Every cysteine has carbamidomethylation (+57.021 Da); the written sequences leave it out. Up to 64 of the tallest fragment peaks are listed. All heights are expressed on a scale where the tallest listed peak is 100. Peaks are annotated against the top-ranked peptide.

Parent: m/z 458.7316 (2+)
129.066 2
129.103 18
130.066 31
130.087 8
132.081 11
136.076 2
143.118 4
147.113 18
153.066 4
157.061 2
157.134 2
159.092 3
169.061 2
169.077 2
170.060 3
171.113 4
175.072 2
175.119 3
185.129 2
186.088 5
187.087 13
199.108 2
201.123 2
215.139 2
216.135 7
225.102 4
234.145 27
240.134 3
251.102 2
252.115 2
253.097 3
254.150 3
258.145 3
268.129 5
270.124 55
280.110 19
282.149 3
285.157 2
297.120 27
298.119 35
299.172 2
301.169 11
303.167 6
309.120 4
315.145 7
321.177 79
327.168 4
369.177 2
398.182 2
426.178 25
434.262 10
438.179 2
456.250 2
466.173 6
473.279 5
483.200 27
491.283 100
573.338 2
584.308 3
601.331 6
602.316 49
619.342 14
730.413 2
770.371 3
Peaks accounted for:
ion	m/z
y_1+	147.11
y_2+	234.15
y_3+	321.18
y_4+	434.26
y_5+	491.28
y_6+	619.34
b_2+	298.12
b_3+	426.18
b_4+	483.20
y_1-H2O+	129.10
y_1-NH3+	130.09
y_2-H2O+	216.14
y_3-H2O+	303.17
y_6-H2O+	601.33
y_6-NH3+	602.32
y_6-H2O++	301.17
b_2-H2O+	280.11
b_4-NH3+	466.17
a_2+	270.12
a_3+	398.18
int. GL-CO	143.12
int. SS-H2O	157.06
int. GL	171.11
int. SS	175.07
int. QG	186.09
int. LS	201.12
int. GLS-H2O	240.13
int. GLS	258.15
int. QGL	299.17
int. WQ	315.15
imm. W	159.09
First choice: (-17.03)-QWQGLSSK, 99%
Monoisotopic mass: 915.4450 Da | Share of listed intensity explained: 78% | Cleavages seen: 6 of 7 | Source protein: Rho guanine nucleotide exchange factor 16 (ARHGEF16, Q5VV41) | Neutral mass: 915.449 Da | Residues whose order the peaks leave open: Q1-W2

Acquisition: Species sampled: Homo sapiens. Cleavage enzyme: trypsin. Acquired with HCD fragmentation.